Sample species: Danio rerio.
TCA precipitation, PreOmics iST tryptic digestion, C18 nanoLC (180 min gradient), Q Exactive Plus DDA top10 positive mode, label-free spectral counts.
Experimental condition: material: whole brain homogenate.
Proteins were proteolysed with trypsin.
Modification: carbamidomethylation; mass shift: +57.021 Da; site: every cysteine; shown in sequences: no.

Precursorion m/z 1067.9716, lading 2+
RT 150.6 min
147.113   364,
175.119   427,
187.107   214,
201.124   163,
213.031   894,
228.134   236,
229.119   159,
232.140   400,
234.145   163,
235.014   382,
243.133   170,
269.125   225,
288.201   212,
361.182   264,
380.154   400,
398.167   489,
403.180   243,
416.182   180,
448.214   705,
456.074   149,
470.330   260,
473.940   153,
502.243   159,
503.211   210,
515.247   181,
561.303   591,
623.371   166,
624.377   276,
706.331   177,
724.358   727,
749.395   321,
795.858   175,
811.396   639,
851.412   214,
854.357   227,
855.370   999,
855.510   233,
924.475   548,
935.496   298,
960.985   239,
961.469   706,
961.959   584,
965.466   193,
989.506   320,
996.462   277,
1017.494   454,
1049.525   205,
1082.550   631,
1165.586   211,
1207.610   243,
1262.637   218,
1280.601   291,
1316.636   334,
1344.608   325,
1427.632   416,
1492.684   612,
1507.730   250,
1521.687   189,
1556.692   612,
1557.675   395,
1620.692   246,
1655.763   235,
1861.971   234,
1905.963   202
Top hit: EGTQVEM(ox)DM(ox)GTLSYLSEGR - 0.99
Theoretical neutral mass: 2133.9195 Da; Precursor error: +4.3 ppm; Cleavages seen: 12 of 18; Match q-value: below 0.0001; From protein: 2',3'-cyclic-nucleotide 3'-phosphodiesterase (cnp, A0AC58J1L0); Location: 364-382; Species: Danio rerio; Neutral mass: 2133.929 Da
Annotation: 175.119 y1, 232.140 y2, 361.182 y3, 448.214 y4, 561.303 y5, 724.358 y6, 811.396 y7, 924.475 y8, 1082.550 y10, 1344.608 y12, 1620.692 y14, 416.182 b4, 515.247 b5, 1165.586 y11-CH4SO, 1556.692 y14-CH4SO, 1655.763 y15-CH4SO, 398.167 b4-H2O